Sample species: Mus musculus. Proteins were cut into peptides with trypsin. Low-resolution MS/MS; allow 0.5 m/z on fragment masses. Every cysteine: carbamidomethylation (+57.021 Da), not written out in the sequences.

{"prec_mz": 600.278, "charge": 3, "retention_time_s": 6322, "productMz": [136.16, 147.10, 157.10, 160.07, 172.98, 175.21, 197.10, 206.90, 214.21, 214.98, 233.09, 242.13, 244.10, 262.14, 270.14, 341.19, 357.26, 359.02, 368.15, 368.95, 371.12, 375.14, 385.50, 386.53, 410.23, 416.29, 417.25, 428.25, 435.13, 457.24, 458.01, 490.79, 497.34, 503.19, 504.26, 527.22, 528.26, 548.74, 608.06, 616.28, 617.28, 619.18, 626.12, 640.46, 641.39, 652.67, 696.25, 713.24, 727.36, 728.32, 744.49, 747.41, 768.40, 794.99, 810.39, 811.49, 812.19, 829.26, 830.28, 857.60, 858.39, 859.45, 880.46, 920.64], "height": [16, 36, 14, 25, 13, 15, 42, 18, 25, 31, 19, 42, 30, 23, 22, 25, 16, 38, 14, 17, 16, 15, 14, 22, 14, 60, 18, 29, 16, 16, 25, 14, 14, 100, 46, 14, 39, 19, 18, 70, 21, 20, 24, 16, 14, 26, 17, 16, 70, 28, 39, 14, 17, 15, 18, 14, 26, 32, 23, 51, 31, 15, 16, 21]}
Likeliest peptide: MTMNM(ox)M(ox)GLLQLSGPDK (about even, 40%); or MTM(ox)NM(ox)MGLLQLSGPDK (less likely, 30%); or MTM(ox)NMM(ox)GLLQLSGPDK (less likely, 20%)
Source protein: Inter alpha-trypsin inhibitor, heavy chain 4 (Itih4, A6X935); Position in protein: 839-854; Species: Mus musculus; Observed mass: 1797.812 Da
Fragment ions, taking the likeliest candidate: 503.19 = y5; 616.28 = y6; 416.29 = y4; 857.60 = y8; 504.26 = y5 13C; 528.26 = b9^2; 744.49 = y7; 359.02 = y3; 147.10 = y1; 829.26 = b7; 214.98 = b2-18; 812.19 = b7-17; 341.19 = y3-18; 262.14 = y2; 617.28 = y6 13C; 233.09 = b2; 417.25 = y4 13C